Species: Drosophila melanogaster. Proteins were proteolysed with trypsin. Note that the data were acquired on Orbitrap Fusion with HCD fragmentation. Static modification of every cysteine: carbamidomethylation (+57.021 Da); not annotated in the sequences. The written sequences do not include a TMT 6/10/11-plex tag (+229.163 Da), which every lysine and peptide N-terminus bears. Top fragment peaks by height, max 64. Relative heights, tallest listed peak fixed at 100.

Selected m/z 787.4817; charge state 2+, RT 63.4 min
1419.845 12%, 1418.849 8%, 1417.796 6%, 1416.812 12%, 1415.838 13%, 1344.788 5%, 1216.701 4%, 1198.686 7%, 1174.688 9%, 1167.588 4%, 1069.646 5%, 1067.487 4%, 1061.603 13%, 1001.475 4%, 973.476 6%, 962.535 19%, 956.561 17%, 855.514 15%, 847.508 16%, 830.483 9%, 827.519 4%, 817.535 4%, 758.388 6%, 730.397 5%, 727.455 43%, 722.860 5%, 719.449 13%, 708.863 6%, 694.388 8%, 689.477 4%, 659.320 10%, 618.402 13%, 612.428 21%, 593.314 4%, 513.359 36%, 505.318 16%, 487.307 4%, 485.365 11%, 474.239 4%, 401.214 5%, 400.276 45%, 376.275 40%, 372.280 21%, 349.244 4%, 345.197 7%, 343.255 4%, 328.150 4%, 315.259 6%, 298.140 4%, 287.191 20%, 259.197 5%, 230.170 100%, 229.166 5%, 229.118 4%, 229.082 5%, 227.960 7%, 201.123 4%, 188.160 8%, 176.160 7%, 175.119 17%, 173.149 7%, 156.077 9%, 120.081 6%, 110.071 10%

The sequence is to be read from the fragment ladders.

The neutral mass calculated from the precursor m/z 787.4817 and charge 2+ is 1572.949 Da.

Stepping through the y ions from the C-terminus, beginning from water plus a proton (19.018):
y1 376.275: +357.257 = K(+229.16)
y2 505.318: +129.043 = E
y3 618.402: +113.084 = L/I
y4 719.449: +101.047 = T
y5 847.508: +128.059 = Q
y6 962.535: +115.027 = D
y7 1061.603: +99.068 = V
y8 1174.688: +113.085 = L/I
Subtract the last y ion from the whole peptide (MH+): 399.27 = possibly A + V, or G + L/I, after taking off the terminal +229.16

Reading the b ions from the N-terminus, with a proton (1.007) as the start:
b1 287.191: +286.184 = G with the terminal +229.16
b2 400.276: +113.085 = L/I
b3 513.359: +113.083 = L/I
b4 612.428: +99.069 = V
b5 727.455: +115.027 = D
b6 855.514: +128.059 = Q
b7 956.561: +101.047 = T
b8 1069.646: +113.085 = L/I
b9 1198.686: +129.040 = E
The gap from the last b ion to the whole peptide (MH+, less water) is 357.26, which corresponds to K(+229.16)

The peptide in the match is GLIVDQTIEK, at 1572.949 Da by calculation. Note that the steps do not separate L from I.

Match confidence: 99%
Ion assignments:
230.170 whole tag
259.197 a1
287.191 b1
372.280 a2
376.275 y1
400.276 b2
485.365 a3
487.307 y2-H2O
505.318 y2
513.359 b3
612.428 b4
618.402 y3
719.449 y4
727.455 b5
827.519 a6
830.483 y5-NH3
847.508 y5
855.514 b6
956.561 b7
962.535 y6
1061.603 y7
1069.646 b8
1174.688 y8
1198.686 b9